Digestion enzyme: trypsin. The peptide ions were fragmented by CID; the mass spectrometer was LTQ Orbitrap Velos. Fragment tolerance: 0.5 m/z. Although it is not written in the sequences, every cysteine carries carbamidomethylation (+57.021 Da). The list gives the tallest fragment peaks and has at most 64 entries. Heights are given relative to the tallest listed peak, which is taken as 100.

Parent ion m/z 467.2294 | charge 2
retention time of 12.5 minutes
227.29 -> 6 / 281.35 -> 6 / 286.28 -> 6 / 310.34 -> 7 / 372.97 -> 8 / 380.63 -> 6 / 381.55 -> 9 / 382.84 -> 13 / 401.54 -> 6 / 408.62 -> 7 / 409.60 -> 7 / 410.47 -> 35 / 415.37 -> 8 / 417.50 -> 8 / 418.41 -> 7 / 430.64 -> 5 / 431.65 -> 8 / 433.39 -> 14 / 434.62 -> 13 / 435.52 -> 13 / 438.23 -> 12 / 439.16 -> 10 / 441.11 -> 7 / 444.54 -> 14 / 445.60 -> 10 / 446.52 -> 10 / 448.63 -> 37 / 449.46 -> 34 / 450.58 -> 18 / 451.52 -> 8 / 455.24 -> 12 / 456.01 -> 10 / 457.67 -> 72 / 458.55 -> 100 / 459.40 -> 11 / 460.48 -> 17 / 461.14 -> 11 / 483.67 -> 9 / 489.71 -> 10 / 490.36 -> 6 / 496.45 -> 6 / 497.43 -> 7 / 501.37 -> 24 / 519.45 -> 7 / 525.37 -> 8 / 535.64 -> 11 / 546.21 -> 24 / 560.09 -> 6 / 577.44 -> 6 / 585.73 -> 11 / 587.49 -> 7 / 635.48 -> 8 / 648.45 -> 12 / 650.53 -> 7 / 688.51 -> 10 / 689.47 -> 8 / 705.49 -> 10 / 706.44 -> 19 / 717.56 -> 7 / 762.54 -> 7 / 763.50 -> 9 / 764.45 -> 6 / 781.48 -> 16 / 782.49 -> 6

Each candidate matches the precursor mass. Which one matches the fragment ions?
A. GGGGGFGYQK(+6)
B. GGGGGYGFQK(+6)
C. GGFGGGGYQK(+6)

A

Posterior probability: 0.99
Annotation: {"y2": 281.35, "y4": 501.37, "y5": 648.45, "y6": 705.49, "y7": 762.54, "y8^2": 410.47, "b5": 286.28, "b6": 433.39, "b7": 490.36, "b9": 781.48, "b6-H2O": 415.37, "b9-H2O": 763.50, "precursor-H2O^2": 458.55, "b9 13C": 782.49}